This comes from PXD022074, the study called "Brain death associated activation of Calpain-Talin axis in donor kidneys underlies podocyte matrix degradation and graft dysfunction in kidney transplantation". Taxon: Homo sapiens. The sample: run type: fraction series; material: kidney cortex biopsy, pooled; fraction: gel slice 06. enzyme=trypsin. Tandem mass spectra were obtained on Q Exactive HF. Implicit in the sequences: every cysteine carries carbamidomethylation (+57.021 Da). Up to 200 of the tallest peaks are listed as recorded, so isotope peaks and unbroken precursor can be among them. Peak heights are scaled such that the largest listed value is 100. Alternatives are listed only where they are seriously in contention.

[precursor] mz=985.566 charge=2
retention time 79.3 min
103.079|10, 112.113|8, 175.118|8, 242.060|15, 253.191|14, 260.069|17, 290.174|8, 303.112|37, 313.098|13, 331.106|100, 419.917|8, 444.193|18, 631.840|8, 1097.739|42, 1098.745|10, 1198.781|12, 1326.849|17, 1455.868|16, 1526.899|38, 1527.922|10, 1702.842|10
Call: (ac)-CGAIAEQTPILLLFLLR (80%)
Precursor neutral mass: 1969.117 Da
Ion assignments: 175.12 is y1, 242.06 is b2-H2O, 260.07 is b2, 303.11 is a3, 313.10 is b3-H2O, 331.11 is b3, 444.19 is b4, 1097.74 is y9, 1098.75 is y9 iso1, 1198.78 is y10, 1326.85 is y11